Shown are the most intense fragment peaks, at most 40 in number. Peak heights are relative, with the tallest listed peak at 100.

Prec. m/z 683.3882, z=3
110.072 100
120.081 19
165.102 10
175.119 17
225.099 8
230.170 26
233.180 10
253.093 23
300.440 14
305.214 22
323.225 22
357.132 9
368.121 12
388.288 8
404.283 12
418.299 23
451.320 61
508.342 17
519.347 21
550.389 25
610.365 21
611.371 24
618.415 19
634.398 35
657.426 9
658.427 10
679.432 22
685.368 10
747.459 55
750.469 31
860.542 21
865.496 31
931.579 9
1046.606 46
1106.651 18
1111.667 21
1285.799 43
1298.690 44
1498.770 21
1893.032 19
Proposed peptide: (+304.21)-LTVELADHDAEVK(+304.21)
Chance of being right: 99%
Lower-ranked matches: -
Elemental formula: C78[13C]14H152N18[15N]4O29 | Theoretical neutral mass: 2047.1447 Da | Precursor error: -0.9 ppm | Explained intensity: 62% | Backbone bonds with an ion: 12 of 12 | From protein: Myosin-binding protein C, cardiac-type (MYBPC3, Q14896) | Measured neutral mass: 2047.143 Da | Residues the ladder does not order: none
Assigned peaks:
110.072 100 immonium H
120.081 19 ?
165.102 10 ?
175.119 17 ?
225.099 8 internal DH-CO
230.170 26 ?
233.180 10 ?
253.093 23 internal DH
300.440 14 ?
305.214 22 whole tag
323.225 22 ?
357.132 9 ?
368.121 12 internal DHD
388.288 8 ?
404.283 12 ?
418.299 23 b1
451.320 61 y1
508.342 17 ?
519.347 21 b2
550.389 25 y2
610.365 21 ?
611.371 24 ?
618.415 19 b3
634.398 35 ?
657.426 9 ?
658.427 10 ?
679.432 22 y3
685.368 10 b10 2+
747.459 55 b4
750.469 31 y4
860.542 21 b5
865.496 31 y5
931.579 9 b6
1046.606 46 b7
1106.651 18 ?
1111.667 21 ?
1285.799 43 ?
1298.690 44 b9
1498.770 21 b11
1893.032 19 ?

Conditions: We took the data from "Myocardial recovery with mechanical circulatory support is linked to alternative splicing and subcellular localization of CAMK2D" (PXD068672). Taxonomy: Homo sapiens. The study looks for molecular signatures of myocardial recovery after left ventricular assist device (LVAD) support in heart failure. Paired pre- and post-LVAD left ventricular samples from responders and non-responders, plus non-failing control hearts, were profiled by TMTpro quantitative proteomics and phosphoproteomics. SP3 digestion with Lys-C/trypsin, serial TiO2 then Fe-NTA phosphopeptide enrichment, TMTpro labelling, high-pH reversed-phase fractionation into 12 fractions, nanoLC C18 on Q Exactive HF-X, MS2 by HCD. Recorded for this sample: material: left ventricular myocardium. The protein sample was treated with trypsin for digestion. Measurements were performed with Q Exactive HF-X as the instrument. Charge deconvolution was applied to those fragments whose charge was readable.